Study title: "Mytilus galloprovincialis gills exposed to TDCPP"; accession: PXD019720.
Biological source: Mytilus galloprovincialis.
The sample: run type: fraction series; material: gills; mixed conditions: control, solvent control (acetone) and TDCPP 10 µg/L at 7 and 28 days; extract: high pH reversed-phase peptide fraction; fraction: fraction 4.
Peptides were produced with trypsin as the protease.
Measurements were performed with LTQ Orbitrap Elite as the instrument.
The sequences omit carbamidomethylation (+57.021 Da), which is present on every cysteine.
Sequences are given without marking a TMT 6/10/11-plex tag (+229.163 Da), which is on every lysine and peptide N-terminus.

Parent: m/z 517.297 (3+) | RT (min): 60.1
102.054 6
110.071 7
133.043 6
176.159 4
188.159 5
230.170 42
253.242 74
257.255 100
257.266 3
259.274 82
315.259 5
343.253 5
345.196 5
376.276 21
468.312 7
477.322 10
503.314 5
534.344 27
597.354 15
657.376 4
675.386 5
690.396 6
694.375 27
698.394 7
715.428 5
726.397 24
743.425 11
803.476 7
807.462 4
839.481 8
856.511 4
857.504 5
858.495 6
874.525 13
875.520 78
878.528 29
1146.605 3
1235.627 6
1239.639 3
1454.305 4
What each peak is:
cleaved tag	230.170
y4	694.375
y3	534.344
b4-NH3	726.397
y1	376.276
b3-NH3	597.354
b4	743.425
y2	477.322
b5-NH3	839.481
b2-NH3	468.312
E immonium	102.054
C(cam) immonium	133.043
a4	715.428
y5	807.462
b5	856.511
y8-H2O	1146.605
What it could be: {"RVEEICGTK": 0.99}
Modified residues: only the fixed ones; Calculated mass: 1548.8700 Da; Intensity explained: 32%; Cleavages seen: 5 of 8; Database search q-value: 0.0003; Protein: UDP-glucose 4-epimerase (MGAL_10B002216, A0A8B6EYS4); Location: 74-82; Organism: Mytilus galloprovincialis